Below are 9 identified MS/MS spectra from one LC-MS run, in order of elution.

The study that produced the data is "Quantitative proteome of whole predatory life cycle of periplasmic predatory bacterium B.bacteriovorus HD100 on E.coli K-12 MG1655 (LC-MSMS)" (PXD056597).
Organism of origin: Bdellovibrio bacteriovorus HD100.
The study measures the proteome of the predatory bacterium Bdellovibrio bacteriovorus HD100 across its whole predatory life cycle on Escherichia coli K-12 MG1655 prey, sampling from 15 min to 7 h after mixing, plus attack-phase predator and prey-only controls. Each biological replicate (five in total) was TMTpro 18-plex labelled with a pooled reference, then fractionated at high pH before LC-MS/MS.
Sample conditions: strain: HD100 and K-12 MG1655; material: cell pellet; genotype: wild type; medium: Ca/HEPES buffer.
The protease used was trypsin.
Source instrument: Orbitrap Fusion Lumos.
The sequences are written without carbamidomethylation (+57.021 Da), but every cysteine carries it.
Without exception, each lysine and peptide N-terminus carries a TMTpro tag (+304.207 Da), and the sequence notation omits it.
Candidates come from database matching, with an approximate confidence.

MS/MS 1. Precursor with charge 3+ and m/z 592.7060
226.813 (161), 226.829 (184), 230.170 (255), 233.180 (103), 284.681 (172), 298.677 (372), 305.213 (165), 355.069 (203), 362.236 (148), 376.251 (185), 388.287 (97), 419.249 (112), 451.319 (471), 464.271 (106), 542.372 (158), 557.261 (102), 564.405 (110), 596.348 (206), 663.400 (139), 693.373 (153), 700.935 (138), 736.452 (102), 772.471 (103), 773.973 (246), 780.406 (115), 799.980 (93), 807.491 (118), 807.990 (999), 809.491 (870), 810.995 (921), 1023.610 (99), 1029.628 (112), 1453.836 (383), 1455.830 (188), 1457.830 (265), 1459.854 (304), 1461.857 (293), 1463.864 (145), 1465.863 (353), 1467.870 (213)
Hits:
- ASTESIKK, 0.90
Mods: only the fixed ones
Molecular formula: C60[13C]21H141N13[15N]6O23
Share of listed intensity explained: 16%
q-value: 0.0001
Protein match: Uncharacterized protein (Bd2903, Q6MJ80)
Matched peaks:
226.813 161 none
226.829 184 none
230.170 255 none
233.180 103 none
284.681 172 none
298.677 372 none
305.213 165 tag ion
355.069 203 none
362.236 148 none
376.251 185 b1
388.287 97 none
419.249 112 none
451.319 471 y1
464.271 106 none
542.372 158 y4++
557.261 102 none
564.405 110 none
596.348 206 none
663.400 139 b7++
693.373 153 b4
700.935 138 y7++
736.452 102 none
772.471 103 none
773.973 246 none
780.406 115 b5
799.980 93 none
807.491 118 none
807.990 999 none
809.491 870 none
810.995 921 none
1023.610 99 none
1029.628 112 none
1453.836 383 none
1455.830 188 none
1457.830 265 none
1459.854 304 none
1461.857 293 none
1463.864 145 none
1465.863 353 none
1467.870 213 none

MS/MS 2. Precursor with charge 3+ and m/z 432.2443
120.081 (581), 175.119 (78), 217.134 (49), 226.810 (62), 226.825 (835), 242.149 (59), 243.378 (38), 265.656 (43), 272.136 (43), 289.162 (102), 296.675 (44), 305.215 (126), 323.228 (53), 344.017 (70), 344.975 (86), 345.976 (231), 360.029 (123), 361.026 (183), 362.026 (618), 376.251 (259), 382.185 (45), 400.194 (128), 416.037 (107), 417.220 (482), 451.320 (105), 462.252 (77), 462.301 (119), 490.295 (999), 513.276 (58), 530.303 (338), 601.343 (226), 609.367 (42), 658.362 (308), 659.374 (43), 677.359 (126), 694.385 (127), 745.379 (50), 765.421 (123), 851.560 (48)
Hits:
- ANFGALQNR, 0.99
Mods: only the fixed ones
Molecular formula: C50[13C]7H92N16[15N]2O16
Share of listed intensity explained: 60%
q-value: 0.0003
Matched peaks:
120.081 581 imm F
175.119 78 y1
217.134 49 none
226.810 62 none
226.825 835 none
242.149 59 int. LQ
243.378 38 none
265.656 43 y4++
272.136 43 y2-NH3
289.162 102 y2
296.675 44 none
305.215 126 tag ion
323.228 53 none
344.017 70 none
344.975 86 none
345.976 231 none
360.029 123 none
361.026 183 none
362.026 618 none
376.251 259 b1
382.185 45 none
400.194 128 y3-NH3
416.037 107 none
417.220 482 y3
451.320 105 none
462.252 77 none
462.301 119 a2
490.295 999 b2
513.276 58 y4-NH3
530.303 338 y4
601.343 226 y5
609.367 42 a3
658.362 308 y6
659.374 43 none
677.359 126 b4-NH3
694.385 127 b4
745.379 50 none
765.421 123 b5
851.560 48 none

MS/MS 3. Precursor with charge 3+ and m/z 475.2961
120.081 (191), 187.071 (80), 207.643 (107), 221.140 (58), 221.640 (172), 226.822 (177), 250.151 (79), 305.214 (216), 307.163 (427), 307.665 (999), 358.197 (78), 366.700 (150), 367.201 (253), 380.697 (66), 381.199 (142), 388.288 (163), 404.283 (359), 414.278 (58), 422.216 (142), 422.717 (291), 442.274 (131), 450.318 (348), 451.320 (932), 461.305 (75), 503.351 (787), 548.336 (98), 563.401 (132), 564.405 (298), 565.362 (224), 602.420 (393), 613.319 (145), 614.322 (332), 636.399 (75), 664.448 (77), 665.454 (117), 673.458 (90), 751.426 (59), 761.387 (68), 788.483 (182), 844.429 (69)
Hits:
- VVVADANK, 0.99
Mods: only the fixed ones
Molecular formula: C51[13C]14H112N12[15N]4O18
Share of listed intensity explained: 39%
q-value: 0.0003
Protein match: Hypothetical abductin-like protein (Bd0834, Q6MPL5)
Matched peaks:
120.081 191 none
187.071 80 none
207.643 107 none
221.140 58 none
221.640 172 none
226.822 177 none
250.151 79 none
305.214 216 tag ion
307.163 427 none
307.665 999 none
358.197 78 none
366.700 150 none
367.201 253 none
380.697 66 none
381.199 142 none
388.288 163 none
404.283 359 b1
414.278 58 none
422.216 142 none
422.717 291 none
442.274 131 none
450.318 348 none
451.320 932 y1
461.305 75 none
503.351 787 b2
548.336 98 y2-NH3
563.401 132 none
564.405 298 none
565.362 224 y2
602.420 393 b3
613.319 145 none
614.322 332 none
636.399 75 y3
664.448 77 none
665.454 117 none
673.458 90 b4
751.426 59 y4
761.387 68 none
788.483 182 b5
844.429 69 none

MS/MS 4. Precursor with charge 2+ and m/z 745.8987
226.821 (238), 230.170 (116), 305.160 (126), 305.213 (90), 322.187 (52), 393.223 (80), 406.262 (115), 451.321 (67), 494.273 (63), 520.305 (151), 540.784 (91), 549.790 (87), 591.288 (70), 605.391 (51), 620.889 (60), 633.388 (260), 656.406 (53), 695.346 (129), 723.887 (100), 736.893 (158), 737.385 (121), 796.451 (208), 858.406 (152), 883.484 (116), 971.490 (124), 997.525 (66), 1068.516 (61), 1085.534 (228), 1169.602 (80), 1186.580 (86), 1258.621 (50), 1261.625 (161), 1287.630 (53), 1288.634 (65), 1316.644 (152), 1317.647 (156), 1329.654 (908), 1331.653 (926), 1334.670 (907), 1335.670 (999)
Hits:
- TNLYSNTAFR, 0.99
Mods: only the fixed ones
Molecular formula: C60[13C]7H104N16[15N]2O20
Share of listed intensity explained: 32%
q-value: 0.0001
Protein match: Xanthine dehydrogenase, C-terminal subunit (xdhB, Q6MJY2)
Matched peaks:
226.821 238 none
230.170 116 none
305.160 126 y2-NH3
305.213 90 tag ion
322.187 52 y2
393.223 80 y3
406.262 115 b1
451.321 67 none
494.273 63 y4
520.305 151 b2
540.784 91 none
549.790 87 none
591.288 70 y5-NH3
605.391 51 a3
620.889 60 none
633.388 260 b3
656.406 53 none
695.346 129 y6
723.887 100 none
736.893 158 parent-H2O++
737.385 121 parent-NH3++
796.451 208 b4
858.406 152 y7
883.484 116 b5
971.490 124 y8
997.525 66 b6
1068.516 61 y9-NH3
1085.534 228 y9
1169.602 80 b8
1186.580 86 none
1258.621 50 none
1261.625 161 none
1287.630 53 none
1288.634 65 none
1316.644 152 none
1317.647 156 none
1329.654 908 none
1331.653 926 none
1334.670 907 none
1335.670 999 none

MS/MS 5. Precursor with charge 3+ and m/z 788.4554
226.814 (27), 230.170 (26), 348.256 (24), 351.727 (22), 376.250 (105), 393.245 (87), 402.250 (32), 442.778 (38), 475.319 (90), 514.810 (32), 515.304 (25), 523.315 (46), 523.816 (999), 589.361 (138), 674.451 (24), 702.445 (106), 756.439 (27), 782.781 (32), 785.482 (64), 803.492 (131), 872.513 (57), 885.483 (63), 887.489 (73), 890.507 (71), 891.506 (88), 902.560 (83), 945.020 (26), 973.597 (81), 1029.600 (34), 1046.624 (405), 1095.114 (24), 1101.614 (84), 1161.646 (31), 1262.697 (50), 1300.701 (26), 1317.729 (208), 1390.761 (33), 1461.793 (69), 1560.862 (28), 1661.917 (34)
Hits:
- AVNLTVAQTDPGIKGDR, 0.99
Mods: only the fixed ones
Molecular formula: C90[13C]14H177N25[15N]4O32
Share of listed intensity explained: 81%
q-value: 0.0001
Protein match: Elongation factor P (efp, Q6MKB4)
Matched peaks:
226.814 27 none
230.170 26 none
348.256 24 a1
351.727 22 none
376.250 105 b1
393.245 87 none
402.250 32 none
442.778 38 none
475.319 90 b2
514.810 32 y7-H2O++
515.304 25 y7-NH3++
523.315 46 none
523.816 999 y7++
589.361 138 b3
674.451 24 a4
702.445 106 b4
756.439 27 none
782.781 32 parent-NH3+++
785.482 64 b5-H2O
803.492 131 b5
872.513 57 int. PGIKGD
885.483 63 none
887.489 73 none
890.507 71 none
891.506 88 none
902.560 83 b6
945.020 26 y15++
973.597 81 b7
1029.600 34 y7-NH3
1046.624 405 y7
1095.114 24 b16++
1101.614 84 none
1161.646 31 y8
1262.697 50 y9
1300.701 26 b10-NH3
1317.729 208 b10
1390.761 33 y10
1461.793 69 y11
1560.862 28 y12
1661.917 34 y13

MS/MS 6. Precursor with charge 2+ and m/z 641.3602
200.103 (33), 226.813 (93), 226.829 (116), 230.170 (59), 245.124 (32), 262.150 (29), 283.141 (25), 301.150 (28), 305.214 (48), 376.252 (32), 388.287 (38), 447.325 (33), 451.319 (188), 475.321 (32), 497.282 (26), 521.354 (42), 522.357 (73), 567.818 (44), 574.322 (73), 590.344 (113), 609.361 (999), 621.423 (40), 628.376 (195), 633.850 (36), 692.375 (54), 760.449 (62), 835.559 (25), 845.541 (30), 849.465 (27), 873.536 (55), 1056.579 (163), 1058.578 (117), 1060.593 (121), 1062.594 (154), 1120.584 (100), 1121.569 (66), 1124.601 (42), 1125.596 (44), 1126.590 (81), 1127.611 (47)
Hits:
- GIDLGLM(ox)SR, 0.90
Mods: oxidation on M7
Molecular formula: C48[13C]7H97N13[15N]2O17S
Share of listed intensity explained: 46%
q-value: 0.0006
Protein match: Endonuclease/exonuclease/phosphatase domain-containing protein (Bd2360, Q6MKM8)
Matched peaks:
200.103 33 none
226.813 93 none
226.829 116 none
230.170 59 none
245.124 32 y2-NH3
262.150 29 y2
283.141 25 none
301.150 28 none
305.214 48 tag ion
376.252 32 none
388.287 38 none
447.325 33 a2
451.319 188 none
475.321 32 b2
497.282 26 none
521.354 42 none
522.357 73 none
567.818 44 none
574.322 73 none
590.344 113 b3
609.361 999 parent-CH4SO++
621.423 40 none
628.376 195 y6-CH4SO
633.850 36 none
692.375 54 y6
760.449 62 b5
835.559 25 none
845.541 30 a6
849.465 27 none
873.536 55 b6
1056.579 163 none
1058.578 117 none
1060.593 121 none
1062.594 154 none
1120.584 100 none
1121.569 66 none
1124.601 42 none
1125.596 44 none
1126.590 81 none
1127.611 47 none

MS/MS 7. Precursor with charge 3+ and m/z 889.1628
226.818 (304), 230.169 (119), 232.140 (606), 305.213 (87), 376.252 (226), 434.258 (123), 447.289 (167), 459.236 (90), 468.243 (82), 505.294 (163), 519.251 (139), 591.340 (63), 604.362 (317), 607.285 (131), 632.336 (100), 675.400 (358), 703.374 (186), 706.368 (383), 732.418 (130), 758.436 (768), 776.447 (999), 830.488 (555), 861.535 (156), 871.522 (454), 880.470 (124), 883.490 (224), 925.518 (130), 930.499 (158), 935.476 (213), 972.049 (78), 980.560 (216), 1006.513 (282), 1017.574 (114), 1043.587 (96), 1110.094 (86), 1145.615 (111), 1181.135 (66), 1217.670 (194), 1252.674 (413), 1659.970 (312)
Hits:
- AASGDQTAPSKLNIALTADGR, 0.99
Mods: only the fixed ones
Molecular formula: C101[13C]14H195N29[15N]4O38
Share of listed intensity explained: 50%
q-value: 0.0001
Matched peaks:
226.818 304 none
230.169 119 none
232.140 606 y2
305.213 87 tag ion
376.252 226 b1
434.258 123 none
447.289 167 b2
459.236 90 none
468.243 82 none
505.294 163 none
519.251 139 y5
591.340 63 b4
604.362 317 none
607.285 131 none
632.336 100 y6
675.400 358 none
703.374 186 y7
706.368 383 b5
732.418 130 none
758.436 768 none
776.447 999 none
830.488 555 y13++
861.535 156 none
871.522 454 none
880.470 124 none
883.490 224 parent-NH3+++
925.518 130 b13++
930.499 158 y9
935.476 213 b7
972.049 78 y16-NH3++
980.560 216 y16++
1006.513 282 b8
1017.574 114 b15++
1043.587 96 y10
1110.094 86 y19++
1145.615 111 y20++
1181.135 66 none
1217.670 194 b19++
1252.674 413 none
1659.970 312 y13

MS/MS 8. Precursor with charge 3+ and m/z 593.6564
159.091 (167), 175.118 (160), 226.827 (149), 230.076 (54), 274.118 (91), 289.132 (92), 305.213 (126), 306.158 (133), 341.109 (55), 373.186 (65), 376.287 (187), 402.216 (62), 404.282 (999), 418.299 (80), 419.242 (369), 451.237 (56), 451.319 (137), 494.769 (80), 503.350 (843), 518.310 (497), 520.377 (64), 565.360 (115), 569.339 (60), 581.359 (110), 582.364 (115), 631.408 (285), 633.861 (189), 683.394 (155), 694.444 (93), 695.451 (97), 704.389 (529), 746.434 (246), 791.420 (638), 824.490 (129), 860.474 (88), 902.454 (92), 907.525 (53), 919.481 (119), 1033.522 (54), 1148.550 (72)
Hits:
- VVQDNQSWVLMR, 0.99
Mods: only the fixed ones
Molecular formula: C72[13C]7H128N20[15N]2O22S
Share of listed intensity explained: 78%
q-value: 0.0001
Protein match: Aminoglycoside phosphotransferase domain-containing protein (Bd0154, Q6MRD4)
Matched peaks:
159.091 167 imm W
175.118 160 y1
226.827 149 none
230.076 54 int. DN
274.118 91 int. SW
289.132 92 y2-NH3
305.213 126 tag ion
306.158 133 y2
341.109 55 none
373.186 65 int. SWV
376.287 187 a1
402.216 62 y3-NH3
404.282 999 b1
418.299 80 none
419.242 369 y3
451.237 56 y7-H2O++
451.319 137 none
494.769 80 none
503.350 843 b2
518.310 497 y4
520.377 64 none
565.360 115 none
569.339 60 none
581.359 110 none
582.364 115 none
631.408 285 b3
633.861 189 none
683.394 155 none
694.444 93 none
695.451 97 none
704.389 529 y5
746.434 246 b4
791.420 638 y6
824.490 129 none
860.474 88 b5
902.454 92 y7-NH3
907.525 53 none
919.481 119 y7
1033.522 54 y8
1148.550 72 y9

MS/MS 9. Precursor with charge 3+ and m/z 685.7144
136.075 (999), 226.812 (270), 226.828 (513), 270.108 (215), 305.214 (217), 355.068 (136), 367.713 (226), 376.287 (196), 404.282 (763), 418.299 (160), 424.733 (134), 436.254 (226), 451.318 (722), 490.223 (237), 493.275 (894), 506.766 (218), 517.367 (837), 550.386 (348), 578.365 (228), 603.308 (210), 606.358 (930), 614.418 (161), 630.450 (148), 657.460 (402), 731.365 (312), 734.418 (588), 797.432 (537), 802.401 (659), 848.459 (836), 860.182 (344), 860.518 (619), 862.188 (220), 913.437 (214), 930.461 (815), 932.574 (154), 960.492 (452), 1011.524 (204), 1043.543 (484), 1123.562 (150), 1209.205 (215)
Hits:
- ISYEYYPDGLVK, 0.99
Mods: only the fixed ones
Molecular formula: C85[13C]14H149N15[15N]4O27
Share of listed intensity explained: 24%
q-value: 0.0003
Protein match: Similar to cell wall-associated protein wapA (Bd0109, Q6MRH5)
Matched peaks:
136.075 999 imm Y
226.812 270 none
226.828 513 none
270.108 215 int. PDG
305.214 217 tag ion
355.068 136 none
367.713 226 none
376.287 196 none
404.282 763 none
418.299 160 b1
424.733 134 none
436.254 226 none
451.318 722 y1
490.223 237 none
493.275 894 none
506.766 218 none
517.367 837 none
550.386 348 y2
578.365 228 none
603.308 210 none
606.358 930 none
614.418 161 none
630.450 148 none
657.460 402 none
731.365 312 none
734.418 588 none
797.432 537 b4
802.401 659 none
848.459 836 none
860.182 344 none
860.518 619 none
862.188 220 none
913.437 214 none
930.461 815 none
932.574 154 y6
960.492 452 b5
1011.524 204 none
1043.543 484 none
1123.562 150 b6
1209.205 215 none